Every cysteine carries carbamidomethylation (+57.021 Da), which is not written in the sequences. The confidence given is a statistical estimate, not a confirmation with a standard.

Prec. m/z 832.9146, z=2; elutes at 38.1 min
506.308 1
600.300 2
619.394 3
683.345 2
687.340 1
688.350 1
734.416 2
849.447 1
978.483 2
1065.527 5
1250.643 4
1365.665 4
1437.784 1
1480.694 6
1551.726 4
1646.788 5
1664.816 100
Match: IADDGKSEDDLAFLR
Conf.: almost certain, 99%
Other contenders: n/a
Monoisotopic mass: 1663.8053 Da; Precursor mass error: +5.6 ppm; Share of listed intensity explained: 95%; Cleavages seen: 10 of 14; Measured neutral mass: 1663.815 Da
Peaks accounted for:
ion	m/z
y(4)	506.308
y(5)	619.394
y(6)	734.416
y(7)	849.447
y(8)	978.483
y(9)	1065.527
y(11)	1250.643
y(12)	1365.665
y(12)++	683.345
y(13)	1480.694
y(14)	1551.726
b(6)	600.300
b(7)	687.340
precursor	1664.816

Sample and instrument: The sample derives from Chryseobacterium nematophagum. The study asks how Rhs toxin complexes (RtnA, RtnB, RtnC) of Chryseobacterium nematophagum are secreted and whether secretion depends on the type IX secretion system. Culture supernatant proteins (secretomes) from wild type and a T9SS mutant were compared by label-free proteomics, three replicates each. Sample details: material: culture supernatant (secreted proteins); time: overnight culture; extract: TCA precipitation. Proteins were digested with trypsin. Analysis was carried out on timsTOF HT.